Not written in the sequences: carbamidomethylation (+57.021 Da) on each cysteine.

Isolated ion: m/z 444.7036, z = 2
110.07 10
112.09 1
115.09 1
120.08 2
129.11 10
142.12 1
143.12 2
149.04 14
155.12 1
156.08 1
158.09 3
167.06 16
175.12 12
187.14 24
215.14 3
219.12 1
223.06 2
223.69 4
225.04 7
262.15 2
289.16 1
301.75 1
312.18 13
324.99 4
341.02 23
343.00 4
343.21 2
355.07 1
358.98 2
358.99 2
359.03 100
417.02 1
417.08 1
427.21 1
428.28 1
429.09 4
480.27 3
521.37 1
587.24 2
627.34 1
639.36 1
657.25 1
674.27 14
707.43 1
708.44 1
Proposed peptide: TLSCDHR - 0.99
Modified residues: only the fixed ones
Elemental formula: C34H57N13O13S
Calculated monoisotopic mass: 887.3920 Da
Precursor mass error: +0.8 ppm
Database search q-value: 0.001
Species: Homo sapiens
Specificity: one end was not made by the enzyme
Interpreted peaks: 187.14 = a2; 674.27 = y5; 312.18 = y2; 175.12 = y1; 110.07 = Imm-H; 158.09 = y1-NH3; 215.14 = b2; 587.24 = y4; 112.09 = Imm-R-NH3; 427.21 = y3

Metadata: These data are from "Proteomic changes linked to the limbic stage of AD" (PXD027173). Species of origin: Homo sapiens. Recorded for this sample: material: brain tissue, entorhinal cortex; clinical group: Alzheimer's disease (Braak stage III-IV); extract: NAS-d3 chemical acetylation, unenriched peptides (global proteome and acetylome). Proteins were proteolysed with trypsin. Peptides were fragmented with HCD and the spectra were recorded on Q Exactive HF.